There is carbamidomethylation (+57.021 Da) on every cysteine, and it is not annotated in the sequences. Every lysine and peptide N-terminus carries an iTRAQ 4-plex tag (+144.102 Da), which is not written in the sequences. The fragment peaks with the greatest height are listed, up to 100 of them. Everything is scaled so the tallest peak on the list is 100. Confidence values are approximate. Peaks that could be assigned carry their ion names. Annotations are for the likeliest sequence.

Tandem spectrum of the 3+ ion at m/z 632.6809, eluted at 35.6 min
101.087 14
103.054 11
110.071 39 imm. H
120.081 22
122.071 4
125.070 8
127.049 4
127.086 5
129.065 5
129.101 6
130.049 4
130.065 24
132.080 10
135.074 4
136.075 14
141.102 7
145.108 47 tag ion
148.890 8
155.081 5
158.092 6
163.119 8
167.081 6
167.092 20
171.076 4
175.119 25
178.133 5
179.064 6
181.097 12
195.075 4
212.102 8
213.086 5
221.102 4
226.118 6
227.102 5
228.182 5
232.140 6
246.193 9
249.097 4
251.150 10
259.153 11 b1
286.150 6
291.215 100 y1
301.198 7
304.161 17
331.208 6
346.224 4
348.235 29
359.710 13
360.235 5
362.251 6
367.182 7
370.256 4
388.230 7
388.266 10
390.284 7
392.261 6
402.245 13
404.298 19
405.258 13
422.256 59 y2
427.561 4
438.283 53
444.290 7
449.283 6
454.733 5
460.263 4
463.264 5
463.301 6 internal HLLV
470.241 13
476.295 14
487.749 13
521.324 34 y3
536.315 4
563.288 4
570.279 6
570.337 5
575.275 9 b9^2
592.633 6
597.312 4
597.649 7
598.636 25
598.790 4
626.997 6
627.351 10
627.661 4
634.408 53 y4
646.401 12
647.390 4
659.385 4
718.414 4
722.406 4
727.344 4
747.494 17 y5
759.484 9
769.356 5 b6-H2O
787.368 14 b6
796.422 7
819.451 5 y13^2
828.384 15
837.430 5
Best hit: NPNTSEPQHLLVMK
Match confidence: 99%
Modified residues: only the fixed ones | Molecular formula: C77[13C]6H138N22[15N]2O24S | Calculated monoisotopic mass: 1895.0179 Da | Precursor error: +1.6 ppm | Share of listed intensity explained: 34% | Bond coverage: 7 of 13 | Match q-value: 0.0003 | Observed mass: 1895.021 Da | Order not fixed by the main ion series: P2-E6, P7-H9

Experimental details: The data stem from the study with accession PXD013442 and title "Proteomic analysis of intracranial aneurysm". Taxon: Homo sapiens. Sample details: material: brain vessel tissue; groups in itraq mix: control and three intracranial aneurysm subgroups (pooled). Peptides were generated by digestion with trypsin. The mass spectrometer used was LTQ Orbitrap, with HCD as the fragmentation method.